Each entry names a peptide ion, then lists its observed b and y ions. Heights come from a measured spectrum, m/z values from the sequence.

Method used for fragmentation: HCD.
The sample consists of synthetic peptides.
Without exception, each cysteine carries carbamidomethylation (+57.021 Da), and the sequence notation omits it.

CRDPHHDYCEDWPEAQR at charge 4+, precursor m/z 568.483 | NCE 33
175.119/9% "y1";300.659/41% "y5(2+)";303.178/2% "y2";317.139/1% "b2";374.215/24% "y3";402.172/4% "b6(2+)";432.166/64% "b3";459.685/14% "b7(2+)";503.257/33% "y4";541.217/8% "b8(2+)";
600.310/100% "y5";621.232/8% "b9(2+)";666.278/19% "b5";685.754/12% "b10(2+)";743.267/62% "b11(2+)";786.389/5% "y6";803.323/8% "y12(2+)";803.337/8% "b6";836.307/2% "b12(2+)";918.364/7% "b7"

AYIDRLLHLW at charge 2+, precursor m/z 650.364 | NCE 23
205.097/4% "y1";235.108/3% "b2";318.181/20% "y2";348.192/1% "b3";419.258/2% "y6(2+)";455.240/16% "y3";463.219/1% "b4";491.777/57% "b8(2+)";533.314/5% "y8(2+)";548.319/100% "b9(2+)";
568.324/3% "y4";614.846/2% "y9(2+)";619.320/2% "b5";681.408/1% "y5";732.404/3% "b6";837.509/3% "y6";845.488/20% "b7";952.536/3% "y7";982.547/26% "b8";1065.620/4% "y8";
1095.631/2% "b9"

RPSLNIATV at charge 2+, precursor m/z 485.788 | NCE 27
118.086/12% "y1";219.134/54% "y2";254.161/2% "b2";284.664/4% "b5(2+)";290.171/3% "y3";341.206/18% "b6(2+)";376.724/22% "b7(2+)";427.248/26% "b8(2+)";454.277/7% "b4";568.320/38% "b5";
681.404/59% "b6";752.441/100% "b7";853.489/25% "b8"

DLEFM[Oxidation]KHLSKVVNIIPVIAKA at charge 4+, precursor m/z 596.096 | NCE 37
218.150/33% "y2";229.118/36% "b2";289.187/36% "y3";299.700/34% "y6(2+)";358.161/15% "b3";402.271/32% "y4";459.213/2% "b7(2+)";501.340/11% "y5";557.636/6% "b14(3+)";598.392/100% "y6";
623.318/10% "b10(2+)";672.853/12% "b11(2+)";711.476/4% "y7";722.387/20% "b12(2+)";779.408/33% "b13(2+)";835.950/18% "b14(2+)";1030.503/4% "b8"

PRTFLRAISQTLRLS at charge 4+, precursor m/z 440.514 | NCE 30
106.050/18% "y1";281.505/6% "b7(3+)";375.235/54% "y3";386.235/25% "b6(2+)";421.753/44% "b7(2+)";478.295/73% "b8(2+)";488.319/100% "y4";502.631/10% "y13(3+)";514.307/28% "b13(3+)";521.811/90% "b9(2+)";
572.844/10% "y10(2+)";585.841/48% "b10(2+)";589.367/83% "y5";636.365/11% "b11(2+)"

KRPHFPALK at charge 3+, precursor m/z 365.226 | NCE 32
147.113/94% "y1";214.647/31% "y4(2+)";260.161/62% "b4(2+)";260.197/77% "y2";285.203/15% "b2";331.234/40% "y3";333.695/56% "b5(2+)";382.222/19% "b6(2+)";405.237/4% "y7(2+)";417.740/28% "b7(2+)";
428.287/100% "y4";519.315/71% "b4";575.355/12% "y5";666.383/31% "b5";834.473/8% "b7"

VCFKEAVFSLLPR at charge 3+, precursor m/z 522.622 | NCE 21
175.119/7% "y1";260.106/17% "b2";272.172/27% "y2";293.190/7% "y5(2+)";366.724/53% "y6(2+)";385.256/58% "y3";417.713/16% "b7(2+)";491.247/21% "b8(2+)";498.340/45% "y4";534.763/18% "b9(2+)";
535.270/18% "b4";585.372/100% "y5";653.880/35% "y11(2+)";732.440/49% "y6";733.895/25% "y12(2+)";735.349/20% "b6";834.418/55% "b7"